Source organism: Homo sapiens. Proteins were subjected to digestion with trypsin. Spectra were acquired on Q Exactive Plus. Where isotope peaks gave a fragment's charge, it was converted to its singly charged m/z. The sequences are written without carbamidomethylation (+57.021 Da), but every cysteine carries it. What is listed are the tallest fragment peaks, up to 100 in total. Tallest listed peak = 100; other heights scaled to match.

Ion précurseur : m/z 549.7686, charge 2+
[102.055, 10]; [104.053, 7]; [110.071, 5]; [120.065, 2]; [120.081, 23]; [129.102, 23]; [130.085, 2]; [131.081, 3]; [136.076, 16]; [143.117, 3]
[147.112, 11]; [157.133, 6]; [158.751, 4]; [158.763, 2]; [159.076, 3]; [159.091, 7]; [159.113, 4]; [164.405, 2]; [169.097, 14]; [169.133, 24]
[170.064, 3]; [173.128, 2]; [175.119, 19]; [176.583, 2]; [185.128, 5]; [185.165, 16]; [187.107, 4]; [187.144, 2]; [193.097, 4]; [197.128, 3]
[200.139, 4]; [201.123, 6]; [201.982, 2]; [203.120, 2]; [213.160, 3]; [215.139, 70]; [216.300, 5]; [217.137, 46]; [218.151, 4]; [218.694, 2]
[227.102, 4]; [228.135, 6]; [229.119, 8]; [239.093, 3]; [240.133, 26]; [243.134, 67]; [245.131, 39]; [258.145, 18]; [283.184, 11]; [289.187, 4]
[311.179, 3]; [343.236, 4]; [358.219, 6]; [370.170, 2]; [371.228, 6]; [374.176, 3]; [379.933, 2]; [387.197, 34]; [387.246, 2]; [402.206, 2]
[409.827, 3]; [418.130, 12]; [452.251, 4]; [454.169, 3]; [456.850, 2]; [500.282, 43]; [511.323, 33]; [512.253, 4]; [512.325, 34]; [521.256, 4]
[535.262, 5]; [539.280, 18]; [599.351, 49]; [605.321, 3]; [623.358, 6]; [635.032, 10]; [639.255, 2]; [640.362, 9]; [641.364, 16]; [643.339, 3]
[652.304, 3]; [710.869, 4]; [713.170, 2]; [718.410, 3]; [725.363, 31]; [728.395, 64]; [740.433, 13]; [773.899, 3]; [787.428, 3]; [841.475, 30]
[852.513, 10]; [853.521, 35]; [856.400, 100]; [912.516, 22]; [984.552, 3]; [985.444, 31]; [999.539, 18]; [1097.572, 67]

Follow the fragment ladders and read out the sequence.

With m/z 549.7686 and charge 2+, the precursor has a neutral mass of 1097.523 Da.

The y ladder begins at 19.018 (water plus a proton) and is read from the C-terminus:
y1 147.112: +128.094 = K
y2 218.151: +71.039 = A
y3 289.187: +71.036 = A
y4 452.251: +163.064 = Y
y5 539.280: +87.029 = S
y6 725.363: +186.083 = W
y7 856.400: +131.037 = M
y8 985.444: +129.044 = E
Last y -> MH+ (whole peptide): 113.09 = L/I

b ions read from the N-terminal end; the starting point is a proton (1.007):
b2 243.134: +242.127 = perhaps E + L/I, or K + N (order unknown)
b3 374.176: +131.042 = M

Match = IEMWSYAAK, mass (calc.) = 1097.522 Da. Caveat: nothing in these steps tells L from I.

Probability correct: 99%
Fragment matches: y1 147.112, y2 218.151, y3 289.187, y4 452.251, y5 539.280, y6 725.363, y7 856.400, y8 985.444, b2 243.134, b3 374.176, y1-H2O 129.102, y1-NH3 130.085, y2-H2O 200.139, y2-NH3 201.123, a2 215.139, imm. E 102.055, imm. M 104.053, imm. Y 136.076, imm. W 159.091